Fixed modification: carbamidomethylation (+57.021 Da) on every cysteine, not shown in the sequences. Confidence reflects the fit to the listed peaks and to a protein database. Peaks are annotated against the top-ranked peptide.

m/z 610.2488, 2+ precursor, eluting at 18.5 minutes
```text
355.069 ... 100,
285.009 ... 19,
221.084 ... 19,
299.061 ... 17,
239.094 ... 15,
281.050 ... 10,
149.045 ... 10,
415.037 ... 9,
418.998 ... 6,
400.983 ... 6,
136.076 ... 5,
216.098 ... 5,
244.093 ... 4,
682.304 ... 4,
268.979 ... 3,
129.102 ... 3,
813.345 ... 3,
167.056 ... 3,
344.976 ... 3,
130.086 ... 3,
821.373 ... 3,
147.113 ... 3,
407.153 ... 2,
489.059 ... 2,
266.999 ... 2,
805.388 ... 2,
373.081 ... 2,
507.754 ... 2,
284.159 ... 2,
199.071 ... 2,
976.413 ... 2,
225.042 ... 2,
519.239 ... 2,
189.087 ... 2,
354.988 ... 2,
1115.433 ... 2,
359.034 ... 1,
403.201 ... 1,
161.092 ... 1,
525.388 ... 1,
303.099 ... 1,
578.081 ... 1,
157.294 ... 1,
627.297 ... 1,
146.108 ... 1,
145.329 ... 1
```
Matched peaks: 147.113 is y1, 519.239 is y4, 682.304 is y5, 813.345 is y6, 976.413 is y7, 244.093 is b2, 407.153 is b3, 129.102 is y1-H2O, 130.086 is y1-NH3, 216.098 is a2, 136.076 is imm Y
Candidate peptides: {"NEYMYNEEK": "90%"}
Modifications: none | Monoisotopic mass: 1218.4863 Da | Cleavages seen: 5 of 8 | Neutral mass: 1218.483 Da | Order not shown by the fragments: N1-E2, N6-E8

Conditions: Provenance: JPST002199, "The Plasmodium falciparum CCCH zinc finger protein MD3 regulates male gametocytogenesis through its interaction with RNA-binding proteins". The study asks how the CCCH zinc finger protein MD3 controls male gametocyte development in Plasmodium falciparum. Proximity labelling (BioID) of MD3 in gametocytes, followed by mass spectrometry of the biotinylated proteins, was used to map its interaction network. Recorded for this sample: organism: Plasmodium falciparum. enzyme=trypsin. Fragmentation used: HCD.